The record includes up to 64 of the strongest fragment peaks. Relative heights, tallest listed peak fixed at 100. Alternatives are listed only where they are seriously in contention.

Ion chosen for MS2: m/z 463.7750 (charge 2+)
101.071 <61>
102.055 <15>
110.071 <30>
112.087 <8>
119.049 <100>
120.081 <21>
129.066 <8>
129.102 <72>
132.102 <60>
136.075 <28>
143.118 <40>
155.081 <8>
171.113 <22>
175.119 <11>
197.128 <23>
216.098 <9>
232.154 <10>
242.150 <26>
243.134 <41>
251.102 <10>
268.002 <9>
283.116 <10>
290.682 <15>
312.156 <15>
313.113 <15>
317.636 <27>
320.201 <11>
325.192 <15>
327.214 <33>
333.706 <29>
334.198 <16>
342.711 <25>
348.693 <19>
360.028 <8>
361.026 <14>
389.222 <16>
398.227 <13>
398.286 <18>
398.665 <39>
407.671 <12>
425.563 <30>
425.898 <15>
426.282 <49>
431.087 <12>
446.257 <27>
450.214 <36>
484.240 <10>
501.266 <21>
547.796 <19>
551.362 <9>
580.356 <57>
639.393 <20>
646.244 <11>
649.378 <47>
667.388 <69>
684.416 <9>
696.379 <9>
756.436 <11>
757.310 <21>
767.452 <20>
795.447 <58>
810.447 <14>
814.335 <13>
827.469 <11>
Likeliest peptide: VARVPGSQL (99%)
Modified residues: none | Bonds covered: 7 of 8 | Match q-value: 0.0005 | Protein's organism: Homo sapiens
Peaks accounted for: 101.071 = Imm-Q, 112.087 = Imm-R-NH3, 132.102 = y1, 143.118 = a2, 171.113 = b2, 242.150 = y2-H2O, 243.134 = y2-NH3, 290.682 = b6 2+, 325.192 = b7-H2O 2+, 327.214 = b3, 334.198 = b7 2+, 389.222 = b8-H2O 2+, 398.227 = b8 2+, 398.286 = a4, 426.282 = b4, 484.240 = y5-NH3, 501.266 = y5, 580.356 = b6, 639.393 = a7, 649.378 = b7-H2O, 667.388 = b7, 756.436 = y7, 767.452 = a8, 795.447 = b8, 810.447 = y8-NH3, 827.469 = y8

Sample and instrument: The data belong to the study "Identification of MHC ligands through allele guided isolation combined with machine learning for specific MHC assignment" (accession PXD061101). Sample source (organism): Homo sapiens. Protease: none. Fragmentation by HCD; spectra measured on Q Exactive.